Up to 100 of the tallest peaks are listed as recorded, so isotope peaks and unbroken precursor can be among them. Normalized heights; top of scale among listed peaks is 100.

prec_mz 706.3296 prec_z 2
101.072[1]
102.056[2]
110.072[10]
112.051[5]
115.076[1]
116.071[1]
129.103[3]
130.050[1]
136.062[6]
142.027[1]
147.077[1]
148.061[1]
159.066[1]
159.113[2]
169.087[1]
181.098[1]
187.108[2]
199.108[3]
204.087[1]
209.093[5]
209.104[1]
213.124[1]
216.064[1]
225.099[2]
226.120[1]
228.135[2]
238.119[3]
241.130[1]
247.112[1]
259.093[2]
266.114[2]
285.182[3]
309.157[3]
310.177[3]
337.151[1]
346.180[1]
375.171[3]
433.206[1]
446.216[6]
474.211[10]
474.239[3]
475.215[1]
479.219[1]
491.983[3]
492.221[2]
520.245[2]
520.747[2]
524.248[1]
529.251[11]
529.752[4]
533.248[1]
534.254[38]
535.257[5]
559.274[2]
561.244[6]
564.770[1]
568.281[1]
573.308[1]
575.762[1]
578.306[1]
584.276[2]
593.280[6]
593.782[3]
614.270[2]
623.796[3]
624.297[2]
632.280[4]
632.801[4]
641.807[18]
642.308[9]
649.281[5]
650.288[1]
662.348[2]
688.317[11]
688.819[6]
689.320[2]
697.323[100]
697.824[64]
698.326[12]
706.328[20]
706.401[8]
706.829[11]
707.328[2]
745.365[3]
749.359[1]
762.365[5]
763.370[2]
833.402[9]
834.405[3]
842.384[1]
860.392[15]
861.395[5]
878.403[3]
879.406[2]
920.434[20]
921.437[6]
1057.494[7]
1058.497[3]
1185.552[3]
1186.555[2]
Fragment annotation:
148.06: y1
433.21: y3
534.25: y4
649.28: y5
762.37: y6
833.40: y7
920.43: y8
1057.49: y9
529.25: y9++
564.77: y10++
1185.55: y11
593.28: y11++
641.81: y12++
492.22: b5
878.40: b9
568.28: b11++
632.80: b12++
130.05: y1-H2O
259.09: y2-H2O
520.25: y9-H2O++
584.28: y11-H2O++
209.09: b2-H2O
266.11: b3-H2O
337.15: b4-H2O
474.21: b5-H2O
561.24: b6-H2O
632.28: b7-H2O
745.37: b8-H2O
860.39: b9-H2O
559.27: b11-H2O++
623.80: b12-H2O++
102.06: a1
199.11: a2
697.32: parent-H2O++
706.33: parent++
209.10: AH internal
225.10: HS internal
226.12: PGA internal
110.07: Imm-H
475.22: b5-H2O 13C
520.75: y9-H2O++ 13C
529.75: y9++ 13C
535.26: y4 13C
593.78: y11++ 13C
624.30: b12-H2O++ 13C
642.31: y12++ 13C
650.29: y5 13C
697.82: parent-H2O++ 13C
698.33: parent-H2O++ 13C2
706.83: parent++ 13C
707.33: parent++ 13C2
763.37: y6 13C
834.41: y7 13C
861.40: b9-H2O 13C
879.41: b9 13C
921.44: y8 13C
1058.50: y9 13C
1186.56: y11 13C
Assignment: EPGAHSALDTREE
Match probability: 0.99
Other possibilities: none in contention
Mods: none
Chemical formula: C57H90N18O24
Theoretical neutral mass: 1410.6375 Da
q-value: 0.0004
Protein: Secretogranin-1 (Chgb, P16014)
Protein positions: 423-435
Protein's organism: Mus musculus
Precursor neutral mass: 1410.645 Da
Residues the ladder does not order: none

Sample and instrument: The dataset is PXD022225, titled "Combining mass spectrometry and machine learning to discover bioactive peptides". The origin of the sample is Mus musculus. The sample: material: brain; strain: C57BL/KS; genotype: Lepr db/+; health: lean control; time: age 15 weeks. No protease digestion was performed before the peptides were measured. Fragmentation type: HCD.